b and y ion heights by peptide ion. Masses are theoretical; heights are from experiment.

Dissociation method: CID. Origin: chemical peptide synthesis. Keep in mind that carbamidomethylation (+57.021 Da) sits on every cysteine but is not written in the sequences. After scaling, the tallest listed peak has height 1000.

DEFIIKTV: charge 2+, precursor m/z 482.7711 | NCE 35
219.134 = 621 "y2"
245.077 = 482 "b2"
287.202 = 3 "y5^2"
347.229 = 649 "y3"
360.736 = 134 "y6^2"
373.708 = 140 "b6^2"
392.145 = 457 "b3"
424.232 = 645 "b7^2"
460.313 = 1000 "y4"
505.229 = 558 "b4"
573.397 = 516 "y5"
618.313 = 719 "b5"
720.465 = 862 "y6"
746.408 = 565 "b6"
847.456 = 401 "b7"
849.508 = 17 "y7"

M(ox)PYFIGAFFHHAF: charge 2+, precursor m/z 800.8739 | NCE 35
245.095 = 29 "b2"
374.182 = 112 "y3"
408.159 = 133 "b3"
467.222 = 8 "y8^2"
511.241 = 131 "y4"
523.764 = 40 "y9^2"
555.227 = 197 "b4"
597.298 = 34 "y10^2"
614.286 = 49 "b10^2"
658.310 = 173 "y5"
668.311 = 373 "b5"
678.830 = 500 "y11^2"
682.816 = 505 "b11^2"
718.334 = 1000 "b12^2"
725.333 = 94 "b6"
727.356 = 115 "y12^2"
805.378 = 70 "y6"
876.415 = 129 "y7"
933.437 = 821 "y8"
943.438 = 102 "b8"
1046.521 = 419 "y9"
1090.507 = 92 "b9"
1193.589 = 352 "y10"
1227.566 = 190 "b10"
1356.652 = 108 "y11"
1364.625 = 8 "b11"
1435.662 = 10 "b12"
1453.705 = 17 "y12"

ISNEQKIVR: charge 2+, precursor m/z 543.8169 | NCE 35
175.119 = 98 "y1"
201.123 = 36 "b2"
258.187 = 10 "y4^2"
274.187 = 132 "y2"
315.166 = 20 "b3"
322.216 = 14 "y5^2"
350.685 = 4 "b6^2"
386.737 = 26 "y6^2"
387.271 = 252 "y3"
443.759 = 709 "y7^2"
444.209 = 709 "b4"
456.761 = 16 "b8^2"
487.275 = 1000 "y8^2"
515.366 = 233 "y4"
572.267 = 56 "b5"
643.425 = 329 "y5"
700.362 = 53 "b6"
772.468 = 166 "y6"
813.446 = 83 "b7"
886.510 = 221 "y7"
912.515 = 172 "b8"
973.543 = 94 "y8"

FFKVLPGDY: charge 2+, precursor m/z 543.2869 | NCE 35
182.081 = 257 "y1"
295.144 = 103 "b2"
297.108 = 25 "y2"
318.199 = 5 "b5^2"
354.130 = 13 "y3"
395.237 = 14 "b7^2"
396.219 = 27 "y7^2"
423.239 = 40 "b3"
451.182 = 1000 "y4"
452.750 = 433 "b8^2"
522.307 = 62 "b4"
564.266 = 66 "y5"
635.392 = 782 "b5"
663.335 = 49 "y6"
732.444 = 33 "b6"
789.466 = 52 "b7"
791.430 = 278 "y7"
904.493 = 454 "b8"
938.498 = 22 "y8"